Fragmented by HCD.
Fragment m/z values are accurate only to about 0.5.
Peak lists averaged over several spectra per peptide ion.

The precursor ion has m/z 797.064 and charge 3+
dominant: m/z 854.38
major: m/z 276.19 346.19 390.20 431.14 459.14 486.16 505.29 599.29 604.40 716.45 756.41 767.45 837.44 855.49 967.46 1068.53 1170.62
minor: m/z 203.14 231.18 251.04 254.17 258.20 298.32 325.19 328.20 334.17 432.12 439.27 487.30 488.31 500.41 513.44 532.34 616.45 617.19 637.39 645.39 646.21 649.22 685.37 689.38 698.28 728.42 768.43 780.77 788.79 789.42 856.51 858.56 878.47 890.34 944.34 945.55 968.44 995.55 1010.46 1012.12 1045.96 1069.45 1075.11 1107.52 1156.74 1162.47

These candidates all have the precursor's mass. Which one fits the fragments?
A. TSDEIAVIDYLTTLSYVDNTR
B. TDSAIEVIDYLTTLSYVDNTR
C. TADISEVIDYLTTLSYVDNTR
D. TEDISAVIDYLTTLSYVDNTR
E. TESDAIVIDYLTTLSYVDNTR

Best fit: D

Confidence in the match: almost certain, 99%
What each peak is:
y7	854.38
y7 isotope	855.49
y6	767.45
b3	346.19
y5	604.40
y4	505.29
y9	1068.53
y8	967.46
b6-H2O	599.29
b7	716.45
y2	276.19
y3	390.20
y14 2+ or y7-NH3	837.44
b2	231.18
a2	203.14
y8 isotope	968.44
b10	1107.52
y9 isotope	1069.45
y2-H2O	258.20